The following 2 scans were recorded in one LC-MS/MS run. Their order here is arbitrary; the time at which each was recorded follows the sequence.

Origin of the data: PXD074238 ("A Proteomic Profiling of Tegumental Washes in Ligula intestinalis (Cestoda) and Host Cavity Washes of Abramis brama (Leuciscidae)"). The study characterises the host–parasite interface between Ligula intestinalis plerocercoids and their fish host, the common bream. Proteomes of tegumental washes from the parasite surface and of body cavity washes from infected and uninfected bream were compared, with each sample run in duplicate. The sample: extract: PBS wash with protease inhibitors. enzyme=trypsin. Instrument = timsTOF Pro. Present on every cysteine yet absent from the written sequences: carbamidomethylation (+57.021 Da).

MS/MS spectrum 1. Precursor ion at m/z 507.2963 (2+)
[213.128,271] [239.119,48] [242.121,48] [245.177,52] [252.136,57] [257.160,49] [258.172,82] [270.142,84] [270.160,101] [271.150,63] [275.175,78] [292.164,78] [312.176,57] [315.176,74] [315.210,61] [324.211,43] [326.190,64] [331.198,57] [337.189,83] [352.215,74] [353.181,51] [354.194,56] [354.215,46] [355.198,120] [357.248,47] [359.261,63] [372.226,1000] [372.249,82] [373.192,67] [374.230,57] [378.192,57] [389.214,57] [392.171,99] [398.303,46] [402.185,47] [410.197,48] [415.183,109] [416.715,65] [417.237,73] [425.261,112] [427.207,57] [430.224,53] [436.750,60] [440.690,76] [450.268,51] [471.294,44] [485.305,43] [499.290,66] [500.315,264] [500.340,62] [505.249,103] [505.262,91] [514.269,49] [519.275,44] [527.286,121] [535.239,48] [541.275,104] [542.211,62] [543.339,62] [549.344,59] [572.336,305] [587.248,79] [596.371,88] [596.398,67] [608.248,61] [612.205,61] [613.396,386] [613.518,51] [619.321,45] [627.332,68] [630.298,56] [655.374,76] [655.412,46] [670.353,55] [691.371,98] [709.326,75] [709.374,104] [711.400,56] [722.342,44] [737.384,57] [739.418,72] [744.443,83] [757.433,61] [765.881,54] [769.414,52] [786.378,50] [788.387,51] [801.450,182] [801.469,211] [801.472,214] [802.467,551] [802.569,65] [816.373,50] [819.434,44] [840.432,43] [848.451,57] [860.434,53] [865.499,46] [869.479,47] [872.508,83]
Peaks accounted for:
* 275.175 = y2
* 372.226 = y3
* 500.315 = y4
* 613.396 = y5
* 744.443 = y6
* 801.469 = y7
* 872.508 = y8
* 436.750 = y8^2
* 270.142 = b3
* 514.269 = b5
* 739.418 = b7
* 257.160 = y2-H2O
* 354.215 = y3-H2O
* 355.198 = y3-NH3
* 596.371 = y5-NH3
* 252.136 = b3-H2O
* 373.192 = internal AGML
Assignment: [+27.9949]-IAGMLKPQK, 0.90
tR = 42.0 min

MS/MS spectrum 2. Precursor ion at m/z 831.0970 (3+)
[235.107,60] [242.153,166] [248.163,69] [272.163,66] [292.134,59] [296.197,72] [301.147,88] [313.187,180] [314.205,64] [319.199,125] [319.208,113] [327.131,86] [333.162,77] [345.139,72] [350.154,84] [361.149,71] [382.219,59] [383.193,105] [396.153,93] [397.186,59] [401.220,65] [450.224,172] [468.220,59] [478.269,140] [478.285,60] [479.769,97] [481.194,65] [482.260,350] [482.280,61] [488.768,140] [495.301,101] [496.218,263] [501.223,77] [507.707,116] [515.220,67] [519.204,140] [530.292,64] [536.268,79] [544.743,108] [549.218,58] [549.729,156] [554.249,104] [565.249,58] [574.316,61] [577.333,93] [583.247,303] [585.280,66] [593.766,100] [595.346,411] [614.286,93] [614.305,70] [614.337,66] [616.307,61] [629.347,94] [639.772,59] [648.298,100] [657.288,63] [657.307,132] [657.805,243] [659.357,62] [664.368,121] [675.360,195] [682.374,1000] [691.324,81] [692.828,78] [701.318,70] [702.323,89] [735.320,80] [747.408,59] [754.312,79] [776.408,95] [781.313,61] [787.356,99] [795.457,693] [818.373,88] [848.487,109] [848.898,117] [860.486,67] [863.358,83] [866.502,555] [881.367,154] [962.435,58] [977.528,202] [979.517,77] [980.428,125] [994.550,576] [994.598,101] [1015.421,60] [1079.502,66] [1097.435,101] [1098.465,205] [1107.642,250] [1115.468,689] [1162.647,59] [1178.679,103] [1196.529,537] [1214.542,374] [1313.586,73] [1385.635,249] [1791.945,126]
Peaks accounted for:
* 248.163 = y2
* 319.199 = y3
* 482.260 = y4
* 595.346 = y5
* 682.374 = y6
* 795.457 = y7
* 866.502 = y8
* 994.550 = y9
* 1107.642 = y10
* 1178.679 = y11
* 235.107 = b2
* 292.134 = b3
* 496.218 = b5
* 583.247 = b6
* 1115.468 = b11
* 1214.542 = b12
* 1313.586 = b13
* 577.333 = y5-H2O
* 664.368 = y6-H2O
* 848.487 = y8-H2O
* 977.528 = y9-NH3
* 488.768 = y9-H2O^2
* 565.249 = b6-H2O
* 881.367 = b9-H2O
* 1097.435 = b11-H2O
* 1196.529 = b12-H2O
* 272.163 = internal ALS
* 296.197 = internal LSL-H2O
* 313.187 = internal ALQ
* 314.205 = internal LSL
* 327.131 = internal TQD-H2O
* 345.139 = internal TQD
Assignment: AYGGFSSTQDTVVALQALSLYATK, 0.99
tR = 71.4 min